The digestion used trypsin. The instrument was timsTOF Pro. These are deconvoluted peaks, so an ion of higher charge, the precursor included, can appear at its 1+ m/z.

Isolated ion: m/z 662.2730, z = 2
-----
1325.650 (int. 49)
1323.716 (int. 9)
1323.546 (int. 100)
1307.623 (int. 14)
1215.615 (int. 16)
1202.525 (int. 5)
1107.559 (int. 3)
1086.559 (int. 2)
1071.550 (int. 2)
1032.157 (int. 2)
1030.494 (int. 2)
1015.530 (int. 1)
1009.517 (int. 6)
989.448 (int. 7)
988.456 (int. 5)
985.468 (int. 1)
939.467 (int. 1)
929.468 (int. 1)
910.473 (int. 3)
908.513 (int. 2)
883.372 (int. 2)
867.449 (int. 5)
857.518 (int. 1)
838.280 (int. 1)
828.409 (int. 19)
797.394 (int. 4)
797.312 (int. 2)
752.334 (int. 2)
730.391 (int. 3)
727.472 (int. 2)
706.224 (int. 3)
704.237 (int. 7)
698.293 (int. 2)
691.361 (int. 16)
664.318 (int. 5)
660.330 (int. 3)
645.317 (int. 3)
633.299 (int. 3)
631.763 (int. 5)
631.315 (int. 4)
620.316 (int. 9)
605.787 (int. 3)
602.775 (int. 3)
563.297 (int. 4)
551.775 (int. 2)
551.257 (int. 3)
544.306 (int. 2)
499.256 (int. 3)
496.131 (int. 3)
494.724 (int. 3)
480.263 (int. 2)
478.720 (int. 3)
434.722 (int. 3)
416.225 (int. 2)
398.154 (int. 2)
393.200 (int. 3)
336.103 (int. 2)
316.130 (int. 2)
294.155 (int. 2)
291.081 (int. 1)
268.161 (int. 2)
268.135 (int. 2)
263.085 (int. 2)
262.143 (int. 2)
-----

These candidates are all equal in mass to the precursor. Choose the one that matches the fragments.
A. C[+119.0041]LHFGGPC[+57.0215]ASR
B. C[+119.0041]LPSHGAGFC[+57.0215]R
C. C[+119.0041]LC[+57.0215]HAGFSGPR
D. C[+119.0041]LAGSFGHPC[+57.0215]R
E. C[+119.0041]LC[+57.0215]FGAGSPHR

C[+119.0041]LC[+57.0215]HAGFSGPR, option C. The counts of b and y ions that match are 4 for A, 4 for B, 11 for C, 4 for D and 6 for E.

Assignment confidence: 0.90
Explained peaks:
336.103,b2
416.225,y4
494.724,y9++
496.131,b3
551.257,y10++
563.297,y5
620.316,y6
691.361,y7
704.237,b5
828.409,y8
988.456,y9
1323.546,prec